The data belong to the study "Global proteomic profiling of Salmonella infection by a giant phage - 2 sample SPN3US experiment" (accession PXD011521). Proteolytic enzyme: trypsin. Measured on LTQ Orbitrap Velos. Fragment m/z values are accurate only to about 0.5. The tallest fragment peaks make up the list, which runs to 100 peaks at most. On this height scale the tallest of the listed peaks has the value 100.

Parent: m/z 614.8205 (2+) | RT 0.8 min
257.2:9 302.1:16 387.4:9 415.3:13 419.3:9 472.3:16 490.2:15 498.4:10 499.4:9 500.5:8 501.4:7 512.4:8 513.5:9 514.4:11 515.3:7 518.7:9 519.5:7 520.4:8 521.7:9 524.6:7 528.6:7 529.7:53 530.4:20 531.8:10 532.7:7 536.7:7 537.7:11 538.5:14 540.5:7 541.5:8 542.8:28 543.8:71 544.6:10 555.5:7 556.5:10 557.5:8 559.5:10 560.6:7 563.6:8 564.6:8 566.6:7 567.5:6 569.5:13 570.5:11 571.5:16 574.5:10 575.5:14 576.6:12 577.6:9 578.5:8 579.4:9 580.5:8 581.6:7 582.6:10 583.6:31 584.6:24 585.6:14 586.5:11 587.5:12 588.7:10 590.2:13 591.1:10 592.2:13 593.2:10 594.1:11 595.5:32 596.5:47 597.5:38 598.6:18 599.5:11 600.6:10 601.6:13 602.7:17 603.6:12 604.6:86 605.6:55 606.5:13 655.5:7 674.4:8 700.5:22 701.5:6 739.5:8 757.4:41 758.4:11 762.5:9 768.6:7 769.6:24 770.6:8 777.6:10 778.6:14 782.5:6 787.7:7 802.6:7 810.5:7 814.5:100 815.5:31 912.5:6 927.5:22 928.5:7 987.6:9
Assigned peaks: y3 +EDR at 419.3; y4 +A at 490.2; y6 +PL at 700.5; y7 +G at 757.4; y8 +G at 814.5; y9 +L at 927.5; y10²⁺ +M at 529.7; y11²⁺ +V at 579.4; b3 +AVM at 302.1; b4 +L at 415.3; b5 +G at 472.3; b9 at 810.5; a9 at 782.5; y6 isotope at 701.5; y7 isotope at 758.4; y8 isotope at 815.5; y9 isotope at 928.5
Candidates, best first:
- AVMLGGPLAEDR	very high
Cleavages seen: 8 of 11
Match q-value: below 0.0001
Measured neutral mass: 1227.626 Da
Residues whose order the peaks leave open: P7-L8, E10-R12